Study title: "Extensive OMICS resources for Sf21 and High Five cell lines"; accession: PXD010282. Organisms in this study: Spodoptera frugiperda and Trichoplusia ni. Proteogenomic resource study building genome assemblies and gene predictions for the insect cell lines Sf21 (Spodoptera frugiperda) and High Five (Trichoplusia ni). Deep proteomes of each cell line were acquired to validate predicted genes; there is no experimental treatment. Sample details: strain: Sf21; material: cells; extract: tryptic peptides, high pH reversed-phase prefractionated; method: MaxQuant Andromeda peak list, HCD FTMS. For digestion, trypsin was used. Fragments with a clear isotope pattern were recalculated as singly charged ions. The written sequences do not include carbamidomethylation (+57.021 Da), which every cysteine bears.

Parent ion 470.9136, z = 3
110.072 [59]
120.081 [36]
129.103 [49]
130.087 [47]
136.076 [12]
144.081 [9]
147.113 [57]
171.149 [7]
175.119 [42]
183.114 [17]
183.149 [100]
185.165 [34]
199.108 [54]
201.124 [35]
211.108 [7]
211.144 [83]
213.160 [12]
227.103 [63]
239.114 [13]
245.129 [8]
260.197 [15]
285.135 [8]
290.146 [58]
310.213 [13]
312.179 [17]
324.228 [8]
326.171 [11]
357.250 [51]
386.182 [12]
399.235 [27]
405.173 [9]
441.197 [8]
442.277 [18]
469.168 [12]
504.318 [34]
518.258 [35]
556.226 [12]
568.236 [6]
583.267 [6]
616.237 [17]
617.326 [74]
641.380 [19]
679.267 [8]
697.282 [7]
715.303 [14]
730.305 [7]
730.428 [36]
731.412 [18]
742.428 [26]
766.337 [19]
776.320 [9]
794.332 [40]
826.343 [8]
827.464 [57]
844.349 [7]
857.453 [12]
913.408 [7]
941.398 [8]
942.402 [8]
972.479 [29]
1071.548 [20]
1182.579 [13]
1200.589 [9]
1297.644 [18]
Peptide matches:
- LPEVDDTHFPLK | firm, 99%
Chemical formula: C65H99N15O20; Precursor mass error: -0.1 ppm; Intensity explained: 46%; Bond coverage: 11 of 11; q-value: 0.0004; Precursor neutral mass: 1409.719 Da; Residues whose order the peaks leave open: none
Peak annotations: 110.072: imm(H), 120.081: imm(F), 129.103: y1-H2O, 130.087: y1-NH3, 147.113: y1, 183.149: a2, 211.144: b2, 260.197: y2, 326.171: int PEV, 357.250: y3, 386.182: int THF, 441.197: int PEVD, 469.168: int DDTH, 504.318: y4, 556.226: int PEVDD, 641.380: y5, 742.428: y6, 857.453: y7, 972.479: y8, 1071.548: y9, 1182.579: y10-H2O, 1200.589: y10, 1297.644: y11